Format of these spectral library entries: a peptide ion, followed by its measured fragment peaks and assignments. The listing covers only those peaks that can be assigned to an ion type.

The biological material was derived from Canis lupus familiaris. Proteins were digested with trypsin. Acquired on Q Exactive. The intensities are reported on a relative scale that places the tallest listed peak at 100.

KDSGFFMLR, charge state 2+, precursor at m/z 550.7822
84.081	100	imm. K-NH3
86.096	83	imm. L/I
88.039	6	imm. D
101.107	6	a(1)
104.053	13	imm. M
120.080	27	imm. F
175.118	19	y(1)
226.118	7	b(2)-H2O
227.102	6	b(2)-NH3
244.130	4	b(2)
271.175	5	y(2)-NH3
402.218	5	y(3)-NH3
566.311	5	y(4)
753.369	4	y(6)-NH3
770.392	6	y(6)
857.433	22	y(7)
972.454	24	y(8)
Chance of being right: 99%

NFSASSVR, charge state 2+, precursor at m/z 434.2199
72.081	18	imm. V
87.055	13	a(1)
112.087	4	imm. R-NH3
120.080	96	imm. F
158.092	12	y(1)-NH3
159.076	6	internal SA
175.118	66	y(1)
187.108	7	internal SV
234.123	100	a(2)
245.091	15	b(2)-NH3
257.160	10	y(2)-NH3
262.117	14	b(2)
274.187	61	y(2)
331.139	5	b(3)-H2O
361.219	9	y(3)
448.249	22	y(4)
519.287	39	y(5)
588.306	7	y(6)-H2O
606.318	85	y(6)
Chance of being right: 99%

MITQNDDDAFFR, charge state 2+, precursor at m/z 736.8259
104.053	11	imm. M
120.080	43	imm. F
175.119	45	y(1)
217.136	100	a(2)
245.131	27	b(2)
322.185	12	y(2)
346.175	15	b(3)
540.289	24	y(4)
655.309	14	y(5)
770.336	18	y(6)
885.362	24	y(7)
999.405	28	y(8)
1228.507	45	y(10)
Chance of being right: 99%

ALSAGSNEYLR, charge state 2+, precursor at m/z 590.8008
84.045	13	imm. E-H2O
86.097	100	imm. L/I
87.055	5	imm. N
101.071	4	internal AG-CO
102.055	12	imm. E
129.066	6	internal AG
131.081	14	internal SA-CO
136.076	36	imm. Y
157.133	84	a(2)
159.076	10	internal SA
173.128	9	internal LS-CO
175.119	28	y(1)
185.128	34	b(2)
201.123	5	internal LS
244.091	6	internal NE
254.150	18	b(3)-H2O
272.159	7	b(3)
451.266	10	y(3)
694.343	7	y(5)
781.381	9	y(6)
821.379	6	y(7)-NH3
838.402	43	y(7)
909.444	18	y(8)
996.474	62	y(9)
Chance of being right: 99%